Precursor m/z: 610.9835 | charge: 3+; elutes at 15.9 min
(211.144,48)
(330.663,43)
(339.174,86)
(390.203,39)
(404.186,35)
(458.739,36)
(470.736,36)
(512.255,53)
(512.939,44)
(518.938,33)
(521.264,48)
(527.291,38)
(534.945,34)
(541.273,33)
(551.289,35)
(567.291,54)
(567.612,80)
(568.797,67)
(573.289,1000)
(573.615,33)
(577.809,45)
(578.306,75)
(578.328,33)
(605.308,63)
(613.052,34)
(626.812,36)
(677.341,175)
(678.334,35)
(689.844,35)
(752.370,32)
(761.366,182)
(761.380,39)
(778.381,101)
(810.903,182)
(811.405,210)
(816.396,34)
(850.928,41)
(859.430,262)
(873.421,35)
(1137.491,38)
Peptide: IPVGSLKNEDTPNRQY
Probability correct: 0.90
Modifications: none; Formula: C79H127N23O27; Theoretical neutral mass: 1829.9272 Da; Precursor mass error: +0.8 ppm; Intensity explained: 72%; Precursor neutral mass: 1829.929 Da; Residues the ladder does not order: G4-D10, P12-Y16
Identified fragments: 211.144 = b2+, 330.663 = y5-NH3++, 339.174 = y5++, 527.291 = b10++, 568.797 = b11-H2O++, 573.289 = y15+++, 577.809 = b11++, 605.308 = prec-NH3+++, 677.341 = y5+, 752.370 = y13-H2O++, 761.366 = y13++, 778.381 = y6+, 810.903 = y14++, 811.405 = y14++ M+1, 850.928 = y15-NH3++, 859.430 = y15++

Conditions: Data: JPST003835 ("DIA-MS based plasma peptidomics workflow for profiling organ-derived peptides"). The biological material was derived from Mus musculus. Recorded for this sample: material: hippocampus; extract: endogenous peptide extract. Undigested sample; no protease applied. Analysis was carried out on timsTOF HT.